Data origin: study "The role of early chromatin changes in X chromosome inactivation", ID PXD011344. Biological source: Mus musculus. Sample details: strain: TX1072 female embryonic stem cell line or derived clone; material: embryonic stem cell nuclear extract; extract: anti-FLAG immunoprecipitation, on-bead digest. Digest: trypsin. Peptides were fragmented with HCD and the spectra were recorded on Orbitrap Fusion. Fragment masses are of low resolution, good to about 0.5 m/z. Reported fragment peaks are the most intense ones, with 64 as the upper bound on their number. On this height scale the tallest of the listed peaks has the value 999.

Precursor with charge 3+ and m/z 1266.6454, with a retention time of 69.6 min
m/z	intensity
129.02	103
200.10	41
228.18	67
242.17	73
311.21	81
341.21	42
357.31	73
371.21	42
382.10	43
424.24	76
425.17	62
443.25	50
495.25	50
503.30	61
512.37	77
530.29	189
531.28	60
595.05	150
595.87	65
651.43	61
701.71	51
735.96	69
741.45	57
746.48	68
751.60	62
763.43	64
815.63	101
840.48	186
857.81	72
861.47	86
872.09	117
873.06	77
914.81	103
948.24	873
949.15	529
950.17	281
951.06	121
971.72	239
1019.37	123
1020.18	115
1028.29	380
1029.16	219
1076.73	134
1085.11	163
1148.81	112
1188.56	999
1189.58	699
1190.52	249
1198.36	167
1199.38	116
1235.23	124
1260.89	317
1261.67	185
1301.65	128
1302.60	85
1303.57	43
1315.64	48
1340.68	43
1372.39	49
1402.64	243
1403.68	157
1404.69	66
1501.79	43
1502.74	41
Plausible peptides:
1. KINSSPNVNTTASGVEDLNIIQVTIPDDDNERLSK selected as M+1 (prob. 0.70)
2. KINSSPNVNTTASGVEDLN[Deamidated]IIQVTIPDDDNERLSK (prob. 0.10)
Deamidation and a 13C precursor both add about 1 Da.
Precursor neutral mass: 3796.914 Da (M+1 peak)
Fragment assignments (first sequence): y4 = 503.30, y6 = 746.48, y7 = 861.47, y10 = 1188.56, y10^2+ = 595.05, y11 = 1301.65, y12 = 1402.64, y13 = 1501.79, y13^2+ = 751.60, y14^2+ = 815.63, y15^2+ = 872.09, b2 = 242.17, b4 = 443.25, b5 = 530.29, b7 = 741.45, b7^2+ = 371.21, b8 = 840.48, b15^2+ = 735.96, b19^2+ = 971.72, b20^2+ = 1028.29, b22^2+ = 1148.81, b23^2+ = 1198.36, y1-H2O = 129.02, b5-H2O = 512.37, b18^2+ or y25^3+ = 914.81, b5 iso1 = 531.28, y10 iso1 = 1189.58, y11 iso1 = 1302.60, y12 iso1 = 1403.68, y13 iso1 = 1502.74